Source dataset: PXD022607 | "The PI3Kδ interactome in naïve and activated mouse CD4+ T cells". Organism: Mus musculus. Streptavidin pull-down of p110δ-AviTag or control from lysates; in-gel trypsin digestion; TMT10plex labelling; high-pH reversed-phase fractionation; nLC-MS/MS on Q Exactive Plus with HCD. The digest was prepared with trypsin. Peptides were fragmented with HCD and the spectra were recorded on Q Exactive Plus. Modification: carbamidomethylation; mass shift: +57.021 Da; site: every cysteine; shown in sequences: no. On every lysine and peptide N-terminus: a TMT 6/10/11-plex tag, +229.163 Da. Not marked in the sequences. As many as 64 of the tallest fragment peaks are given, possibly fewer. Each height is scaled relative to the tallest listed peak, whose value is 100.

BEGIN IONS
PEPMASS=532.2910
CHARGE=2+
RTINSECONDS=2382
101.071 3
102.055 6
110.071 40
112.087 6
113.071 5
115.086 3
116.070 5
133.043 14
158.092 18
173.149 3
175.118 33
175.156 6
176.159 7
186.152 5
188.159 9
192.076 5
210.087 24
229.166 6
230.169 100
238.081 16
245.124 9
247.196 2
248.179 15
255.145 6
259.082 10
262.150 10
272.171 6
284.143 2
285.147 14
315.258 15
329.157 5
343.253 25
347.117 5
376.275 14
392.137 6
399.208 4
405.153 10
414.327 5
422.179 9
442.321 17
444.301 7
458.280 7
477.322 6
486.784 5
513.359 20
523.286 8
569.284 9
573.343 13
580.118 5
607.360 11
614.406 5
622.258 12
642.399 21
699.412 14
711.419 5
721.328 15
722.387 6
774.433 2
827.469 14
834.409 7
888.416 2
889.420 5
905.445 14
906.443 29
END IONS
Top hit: LVAECSR, probability 0.99
Modified residues: only the fixed ones
Calculated monoisotopic mass: 1062.5695 Da
Explained intensity: 48%
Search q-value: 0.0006
Protein: Queuine tRNA-ribosyltransferase catalytic subunit 1 (Qtrt1, Q9JMA2)
Residues: 19-25
Protein's organism: Mus musculus
Measured neutral mass: 1062.567 Da
Residues whose order the peaks leave open: none
Peak annotations: 230.169 [whole tag], 175.118 [y1], 343.253 [b1], 642.399 [b4], 513.359 [b3], 158.092 [y1-NH3], 442.321 [b2], 315.258 [a1], 721.328 [y6], 133.043 [imm. C(cam)], 622.258 [y5], 405.153 [y3-NH3], 262.150 [y2], 422.179 [y3], 245.124 [y2-NH3], 523.286 [p-H2O++], 112.087 [imm. R-NH3], 102.055 [imm. E], 414.327 [a2], 614.406 [a4]